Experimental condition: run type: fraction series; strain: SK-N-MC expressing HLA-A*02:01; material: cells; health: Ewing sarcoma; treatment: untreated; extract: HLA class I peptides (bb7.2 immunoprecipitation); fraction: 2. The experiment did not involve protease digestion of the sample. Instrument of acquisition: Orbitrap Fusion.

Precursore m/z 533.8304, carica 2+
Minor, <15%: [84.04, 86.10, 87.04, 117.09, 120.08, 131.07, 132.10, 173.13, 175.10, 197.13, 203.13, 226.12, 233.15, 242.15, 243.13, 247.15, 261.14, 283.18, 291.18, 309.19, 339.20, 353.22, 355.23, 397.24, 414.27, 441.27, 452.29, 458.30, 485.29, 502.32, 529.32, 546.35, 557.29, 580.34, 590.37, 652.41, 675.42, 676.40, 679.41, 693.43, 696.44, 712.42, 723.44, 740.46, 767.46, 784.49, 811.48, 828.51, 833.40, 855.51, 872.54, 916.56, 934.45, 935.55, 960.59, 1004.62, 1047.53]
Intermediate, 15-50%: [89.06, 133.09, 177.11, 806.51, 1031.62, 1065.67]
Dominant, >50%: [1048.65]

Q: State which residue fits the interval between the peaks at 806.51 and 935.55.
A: Peak-to-peak difference 129.04; matches glutamate (E), residue mass 129.04.

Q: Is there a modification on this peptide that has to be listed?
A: Nope.

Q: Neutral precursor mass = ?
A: The expression (m/z − 1.00728) × 2 evaluates to 1065.646 Da.

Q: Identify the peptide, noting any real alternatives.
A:
1) QLLPQLIEI (prob. 0.95)

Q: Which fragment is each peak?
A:
m/z 84.04: imm E-H2O
m/z 86.10: imm L/I
m/z 132.10: y1
m/z 242.15: b2
m/z 243.13: y2-H2O
m/z 261.14: y2
m/z 355.23: b3
m/z 452.29: b4
m/z 580.34: b5
m/z 675.42: b6-H2O
m/z 676.40: b6-NH3
m/z 693.43: b6
m/z 712.42: y6
m/z 806.51: b7
m/z 935.55: b8

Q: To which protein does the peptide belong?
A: RAB11-binding protein RELCH (RELCH, Q9P260), residues 835 to 843.